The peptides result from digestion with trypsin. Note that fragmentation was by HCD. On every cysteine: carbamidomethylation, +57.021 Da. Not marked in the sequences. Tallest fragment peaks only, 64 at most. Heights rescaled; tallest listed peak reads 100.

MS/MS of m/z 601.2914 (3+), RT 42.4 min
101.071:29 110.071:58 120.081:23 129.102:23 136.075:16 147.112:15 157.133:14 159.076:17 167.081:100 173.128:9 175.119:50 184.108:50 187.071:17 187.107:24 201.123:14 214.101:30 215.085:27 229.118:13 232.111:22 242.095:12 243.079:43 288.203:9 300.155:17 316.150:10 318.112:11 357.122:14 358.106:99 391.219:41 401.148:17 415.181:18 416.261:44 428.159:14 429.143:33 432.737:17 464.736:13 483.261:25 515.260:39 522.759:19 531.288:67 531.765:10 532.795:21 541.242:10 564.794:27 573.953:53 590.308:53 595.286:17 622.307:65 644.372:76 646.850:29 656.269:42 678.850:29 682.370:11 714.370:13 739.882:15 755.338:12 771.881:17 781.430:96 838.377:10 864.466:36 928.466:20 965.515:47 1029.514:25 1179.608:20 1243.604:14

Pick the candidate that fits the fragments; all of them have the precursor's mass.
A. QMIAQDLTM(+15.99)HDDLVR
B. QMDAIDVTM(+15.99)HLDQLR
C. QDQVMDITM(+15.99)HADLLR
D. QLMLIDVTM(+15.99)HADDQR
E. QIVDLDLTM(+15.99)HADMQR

Candidate B, QMDAIDVTM(+15.99)HLDQLR.

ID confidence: almost certain, 99%
Interpreted peaks: a1 101.07 | immonium H 110.07 | int DA-CO 159.08 | int VT-CO 173.13 | y1 175.12 | int DA 187.07 | int VT 201.12 | int ID 229.12 | a2 232.11 | b2-H2O 242.10 | b2-NH3 243.08 | y2 288.20 | int DAI 300.16 | int DVT 316.15 | int MDA 318.11 | b3-H2O 357.12 | b3-NH3 358.11 | y6^2 391.22 | int DAID 415.18 | y3 416.26 | b4-H2O 428.16 | b4-NH3 429.14 | y7-CH4SO^2 432.74 | y7^2 464.74 | y8-CH4SO^2 483.26 | y8^2 515.26 | y4 531.29 | y9-CH4SO^2 532.80 | b5-H2O 541.24 | y9^2 564.79 | y10-CH4SO^2 590.31 | precursor-H2O^3 595.29 | y10^2 622.31 | y5 644.37 | y11-CH4SO^2 646.85 | b6-H2O 656.27 | y11^2 678.85 | y12-CH4SO^2 682.37 | y12^2 714.37 | y13-CH4SO^2 739.88 | b7-H2O 755.34 | y13^2 771.88 | y6 781.43 | y7-CH4SO 864.47 | y7 928.47 | y8-CH4SO 965.52 | y8 1029.51 | y10-CH4SO 1179.61 | y10 1243.60